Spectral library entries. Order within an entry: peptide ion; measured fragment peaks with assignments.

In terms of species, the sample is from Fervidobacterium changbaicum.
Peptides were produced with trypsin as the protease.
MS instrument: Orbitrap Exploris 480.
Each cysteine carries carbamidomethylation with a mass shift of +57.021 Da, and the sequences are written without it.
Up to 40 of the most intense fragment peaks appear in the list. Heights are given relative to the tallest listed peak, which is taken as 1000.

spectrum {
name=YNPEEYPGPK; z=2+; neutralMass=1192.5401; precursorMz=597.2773
(120.0804, 28)
(129.1021, 64) [y_1-H2O]
(136.0754, 1000) [imm. Y]
(147.0438, 47)
(147.1124, 22) [y_1]
(167.0445, 26)
(173.1281, 30)
(175.1190, 41)
(191.0808, 50)
(199.1072, 140) [int(PE-CO)]
(215.1027, 31)
(226.1550, 32) [y_2-H2O]
(226.5313, 41)
(226.5628, 124)
(227.1026, 130) [int(PE)]
(233.0917, 378)
(244.1651, 93) [y_2]
(250.1174, 90) [a_2]
(261.0865, 173) [b_2-NH3]
(278.1132, 194) [b_2]
(301.1857, 69) [y_3]
(356.1462, 75) [int(PEE)]
(380.2286, 38) [y_4-H2O]
(398.2390, 628) [y_4]
(398.3060, 30)
(449.7178, 71) [y_8-H2O++]
(458.7235, 536) [y_8++]
(491.2139, 23)
(498.7183, 43)
(519.2090, 58) [int(PEEY)]
(531.2693, 55)
(543.2953, 26)
(561.3032, 177) [y_5]
(616.2551, 32)
(673.2852, 24) [int(PEEYPG)]
(690.3435, 232) [y_6]
(801.3766, 77) [y_7-H2O]
(819.3857, 323) [y_7]
(916.4385, 748) [y_8]
(1041.4385, 29)
}
Match probability: 0.99

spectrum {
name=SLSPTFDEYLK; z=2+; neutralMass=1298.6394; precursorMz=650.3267
(120.0804, 148) [imm. F]
(129.1021, 126) [y_1-H2O]
(130.0860, 90) [y_1-NH3]
(136.0756, 150) [imm. Y]
(147.0765, 53)
(147.1126, 160) [y_1]
(157.0969, 143) [int(SP-CO)]
(171.1124, 105) [int(PT-CO)]
(173.1284, 1000) [a_2]
(175.1193, 54)
(183.1497, 43)
(185.0917, 95) [int(SP)]
(199.1089, 82) [int(PT)]
(201.1233, 634) [b_2]
(226.5527, 295)
(229.1553, 191)
(260.1608, 45) [a_3]
(260.1975, 68) [y_2]
(277.1549, 71) [int(YL)]
(286.1406, 40) [int(SPT)]
(288.1557, 108) [b_3]
(423.2597, 58) [y_3]
(461.2013, 67) [int(PTFD)]
(506.7535, 213) [y_8++]
(541.2622, 61) [y_9-H2O++]
(550.2694, 35) [y_9++]
(552.3043, 78) [y_4]
(590.2444, 77) [int(PTFDE)]
(667.3297, 109) [y_5]
(677.2781, 35)
(725.3116, 36)
(753.3033, 84) [int(PTFDEY)]
(814.3948, 251) [y_6]
(838.3975, 54)
(840.3576, 39)
(897.4412, 49) [y_7-H2O]
(915.4435, 312) [y_7]
(925.4337, 51)
(1012.4968, 319) [y_8]
(1099.5299, 250) [y_9]
}
Match probability: 0.99

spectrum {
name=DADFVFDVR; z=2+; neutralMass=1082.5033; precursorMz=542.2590
(120.0808, 577) [imm. F]
(129.1023, 189)
(130.0651, 75)
(136.0757, 190)
(141.0658, 97)
(147.1134, 68)
(157.1336, 213)
(159.0763, 590) [a_2]
(159.0914, 68)
(175.1190, 140) [y_1]
(183.1500, 135)
(185.1288, 97)
(185.1637, 83)
(187.0710, 399) [b_2]
(187.1442, 92)
(201.1239, 127)
(211.1423, 64)
(215.1399, 81)
(217.1184, 97)
(219.1496, 91)
(226.5311, 278)
(226.5629, 1000)
(230.1142, 97)
(235.1075, 135) [int(DF-CO)]
(245.1872, 74)
(263.1036, 126) [int(DF)]
(268.1181, 72)
(269.1145, 161)
(274.1869, 833) [y_2]
(296.1130, 82)
(297.1089, 113)
(302.0985, 443) [b_3]
(536.2820, 360) [y_4]
(635.3493, 358) [y_5]
(685.3331, 183)
(688.3965, 72)
(782.4211, 243) [y_6]
(798.4136, 94)
(897.4404, 262) [y_7]
(899.4614, 169)
}
Match probability: 0.99

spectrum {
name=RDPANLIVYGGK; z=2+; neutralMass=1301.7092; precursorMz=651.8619
(129.1018, 644) [y_1-H2O]
(130.0861, 247) [y_1-NH3]
(136.0757, 696) [imm. Y]
(147.1125, 469) [y_1]
(157.1335, 788)
(175.1187, 142)
(185.1279, 444)
(186.1251, 152) [y_2-H2O]
(204.1340, 537) [y_2]
(226.5526, 984)
(229.1542, 166)
(246.1810, 162)
(261.1553, 976) [y_3]
(262.1530, 166)
(272.1358, 581) [b_2]
(334.1764, 233) [b_6++]
(359.0282, 165)
(390.7224, 167) [b_7++]
(424.2185, 877) [y_4]
(523.2874, 409) [y_5]
(531.2720, 147)
(554.2690, 329) [b_5]
(639.3595, 139) [a_6]
(667.3542, 715) [b_6]
(752.4391, 290) [a_7]
(780.4375, 864) [b_7]
(788.4140, 177)
(851.5131, 551) [a_8]
(859.4470, 264)
(879.5051, 1000) [b_8]
(920.4490, 237)
(988.4889, 195)
(1014.5703, 421) [y_10-NH3]
(1019.5098, 174)
(1031.5895, 161) [y_10]
(1042.5658, 386) [b_9]
(1099.5974, 287) [b_10]
(1100.5811, 160)
(1117.5413, 217)
(1156.6178, 185) [b_11]
}
Match probability: 0.99